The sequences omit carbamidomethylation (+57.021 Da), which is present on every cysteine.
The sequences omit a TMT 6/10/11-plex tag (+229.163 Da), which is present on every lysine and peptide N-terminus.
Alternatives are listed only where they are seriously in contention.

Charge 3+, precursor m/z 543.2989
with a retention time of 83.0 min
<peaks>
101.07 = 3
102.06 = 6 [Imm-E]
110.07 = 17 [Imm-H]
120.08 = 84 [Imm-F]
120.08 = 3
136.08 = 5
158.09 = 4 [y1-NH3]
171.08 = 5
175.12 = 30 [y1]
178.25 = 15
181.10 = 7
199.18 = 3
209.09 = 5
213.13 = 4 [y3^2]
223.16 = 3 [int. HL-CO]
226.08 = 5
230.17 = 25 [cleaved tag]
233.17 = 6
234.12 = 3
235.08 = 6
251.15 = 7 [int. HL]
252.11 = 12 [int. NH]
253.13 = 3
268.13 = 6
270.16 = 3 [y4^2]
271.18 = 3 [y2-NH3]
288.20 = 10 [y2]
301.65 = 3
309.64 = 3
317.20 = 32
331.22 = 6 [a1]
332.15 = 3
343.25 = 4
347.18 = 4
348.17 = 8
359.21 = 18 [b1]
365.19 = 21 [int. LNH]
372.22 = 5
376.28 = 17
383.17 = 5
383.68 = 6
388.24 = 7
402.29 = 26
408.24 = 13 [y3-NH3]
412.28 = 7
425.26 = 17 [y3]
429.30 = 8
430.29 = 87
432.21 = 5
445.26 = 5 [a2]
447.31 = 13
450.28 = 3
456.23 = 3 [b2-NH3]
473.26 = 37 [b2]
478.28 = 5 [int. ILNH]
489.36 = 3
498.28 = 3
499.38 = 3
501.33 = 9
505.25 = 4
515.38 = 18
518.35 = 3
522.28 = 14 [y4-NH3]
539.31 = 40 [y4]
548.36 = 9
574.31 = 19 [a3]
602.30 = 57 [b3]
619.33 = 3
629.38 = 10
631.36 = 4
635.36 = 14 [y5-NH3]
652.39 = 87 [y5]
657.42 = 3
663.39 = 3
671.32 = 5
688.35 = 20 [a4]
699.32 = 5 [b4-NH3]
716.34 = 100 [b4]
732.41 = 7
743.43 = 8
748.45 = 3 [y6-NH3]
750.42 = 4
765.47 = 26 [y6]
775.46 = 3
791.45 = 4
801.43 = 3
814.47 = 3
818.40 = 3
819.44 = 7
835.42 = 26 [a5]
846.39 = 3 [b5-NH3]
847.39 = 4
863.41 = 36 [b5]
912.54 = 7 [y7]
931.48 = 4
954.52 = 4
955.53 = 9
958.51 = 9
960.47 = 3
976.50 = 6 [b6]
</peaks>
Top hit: ENENFILNHLR
Confidence in the match: 99%
Modified residues: only the fixed ones
Mass error: +4.2 ppm
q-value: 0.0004
Protein's organism: Desulfitobacterium hafniense
Observed mass: 1626.875 Da

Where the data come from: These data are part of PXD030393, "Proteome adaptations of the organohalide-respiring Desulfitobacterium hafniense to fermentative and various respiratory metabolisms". Material from Desulfitobacterium hafniense DCB-2 was analysed. Recorded for this sample: strain: DCB-2; material: cells; extract: OFF-Gel peptide fraction; fraction: 04. Cleaved with trypsin. These are HCD spectra acquired on Orbitrap Fusion Lumos.